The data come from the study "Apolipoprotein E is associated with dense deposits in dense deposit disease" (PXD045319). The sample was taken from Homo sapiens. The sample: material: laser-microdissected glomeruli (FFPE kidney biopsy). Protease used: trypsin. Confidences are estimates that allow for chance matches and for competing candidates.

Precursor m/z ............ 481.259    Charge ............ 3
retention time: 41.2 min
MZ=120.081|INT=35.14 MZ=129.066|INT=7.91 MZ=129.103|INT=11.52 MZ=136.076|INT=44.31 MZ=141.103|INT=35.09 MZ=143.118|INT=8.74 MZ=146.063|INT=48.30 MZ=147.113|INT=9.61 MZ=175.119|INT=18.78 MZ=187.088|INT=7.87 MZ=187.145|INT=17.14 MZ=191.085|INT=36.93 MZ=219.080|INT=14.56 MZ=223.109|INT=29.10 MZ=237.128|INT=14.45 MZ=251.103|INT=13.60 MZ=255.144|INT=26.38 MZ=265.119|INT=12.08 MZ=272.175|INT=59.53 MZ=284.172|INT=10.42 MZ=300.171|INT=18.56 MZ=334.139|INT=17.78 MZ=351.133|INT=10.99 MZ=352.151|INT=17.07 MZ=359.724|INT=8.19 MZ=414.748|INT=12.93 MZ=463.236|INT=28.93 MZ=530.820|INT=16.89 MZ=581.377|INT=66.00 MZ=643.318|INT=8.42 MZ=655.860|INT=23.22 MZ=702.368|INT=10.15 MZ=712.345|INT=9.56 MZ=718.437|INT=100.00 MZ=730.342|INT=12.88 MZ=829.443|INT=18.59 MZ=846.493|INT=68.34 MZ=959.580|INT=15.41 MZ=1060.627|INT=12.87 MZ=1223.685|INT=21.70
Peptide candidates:
1. MSYTLQHVPIPR [99%]
Elemental formula: C65H104N18O17S
Monoisotopic mass: 1440.7548 Da
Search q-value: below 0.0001
Measured neutral mass: 1440.755 Da
Matched peaks: Y immonium = 136.076; y1 = 175.119; a2 = 191.085; b2 = 219.080; internal SY-CO = 223.109; internal SY = 251.103; y2-NH3 = 255.144; internal YT = 265.119; y2 = 272.175; internal SYT-H2O = 334.139; internal SYT = 352.151; y6^2 = 359.724; y9^2 = 530.820; y5 = 581.377; y11^2 = 655.860; y6 = 718.437; y7 = 846.493; y8 = 959.580; y9 = 1060.627; y10 = 1223.685